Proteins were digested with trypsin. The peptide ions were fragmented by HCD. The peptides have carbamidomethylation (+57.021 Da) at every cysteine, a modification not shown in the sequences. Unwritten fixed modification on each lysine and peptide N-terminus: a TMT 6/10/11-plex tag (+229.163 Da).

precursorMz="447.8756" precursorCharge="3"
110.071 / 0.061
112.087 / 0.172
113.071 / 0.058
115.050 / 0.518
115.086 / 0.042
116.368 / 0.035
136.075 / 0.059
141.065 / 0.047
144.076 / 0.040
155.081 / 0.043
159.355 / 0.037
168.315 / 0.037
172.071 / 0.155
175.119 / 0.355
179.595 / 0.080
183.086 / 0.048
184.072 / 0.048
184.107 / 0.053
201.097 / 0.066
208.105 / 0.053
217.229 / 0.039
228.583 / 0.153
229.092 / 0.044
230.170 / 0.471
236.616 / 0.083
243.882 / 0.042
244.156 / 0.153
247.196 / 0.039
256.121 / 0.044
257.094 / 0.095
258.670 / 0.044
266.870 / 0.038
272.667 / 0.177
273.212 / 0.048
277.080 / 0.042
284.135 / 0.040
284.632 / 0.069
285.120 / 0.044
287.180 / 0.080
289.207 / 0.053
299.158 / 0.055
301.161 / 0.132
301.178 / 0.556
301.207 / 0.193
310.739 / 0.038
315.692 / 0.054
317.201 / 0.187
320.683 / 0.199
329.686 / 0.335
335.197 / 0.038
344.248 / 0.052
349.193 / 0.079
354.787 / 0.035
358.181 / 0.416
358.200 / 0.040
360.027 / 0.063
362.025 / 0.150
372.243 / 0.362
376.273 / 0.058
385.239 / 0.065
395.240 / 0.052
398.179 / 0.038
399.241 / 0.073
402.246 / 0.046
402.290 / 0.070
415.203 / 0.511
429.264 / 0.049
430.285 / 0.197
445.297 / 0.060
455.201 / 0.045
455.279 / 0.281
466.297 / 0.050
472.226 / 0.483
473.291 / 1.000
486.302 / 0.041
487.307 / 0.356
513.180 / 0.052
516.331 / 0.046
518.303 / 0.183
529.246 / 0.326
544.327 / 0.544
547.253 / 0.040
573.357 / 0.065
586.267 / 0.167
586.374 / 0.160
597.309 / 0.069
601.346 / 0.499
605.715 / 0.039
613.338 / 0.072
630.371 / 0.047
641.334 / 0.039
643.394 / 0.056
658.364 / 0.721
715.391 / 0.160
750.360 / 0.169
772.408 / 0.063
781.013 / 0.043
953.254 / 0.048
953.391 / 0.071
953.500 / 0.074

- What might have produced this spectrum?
  SLGGGGGGGGGGS[Phospho]R, 0.99

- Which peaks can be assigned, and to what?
  112.09 = imm(R-NH3) | 115.05 = GG internal | 172.07 = GGG internal | 175.12 = y1 | 179.60 = y4-H3PO4²⁺ | 208.11 = y5-H3PO4²⁺ | 228.58 = y4²⁺ | 229.09 = GGGG internal | 230.17 = intact tag | 236.62 = y6-H3PO4²⁺ | 257.09 = y5²⁺ | 289.21 = a1 | 301.16 = y3-H3PO4 | 317.20 = b1 | 358.18 = y4-H3PO4 | 402.29 = a2 | 415.20 = y5-H3PO4 | 430.29 = b2 | 472.23 = y6-H3PO4 | 487.31 = b3 | 513.18 = y5 | 516.33 = a4 | 529.25 = y7-H3PO4 | 544.33 = b4 | 573.36 = a5 | 586.27 = y8-H3PO4 | 601.35 = b5 | 630.37 = a6 | 658.36 = b6 | 715.39 = b7 | 772.41 = b8

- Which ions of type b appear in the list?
  b1, b2, b3, b4, b5, b6, b7 and b8.

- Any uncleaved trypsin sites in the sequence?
  Zero missed sites.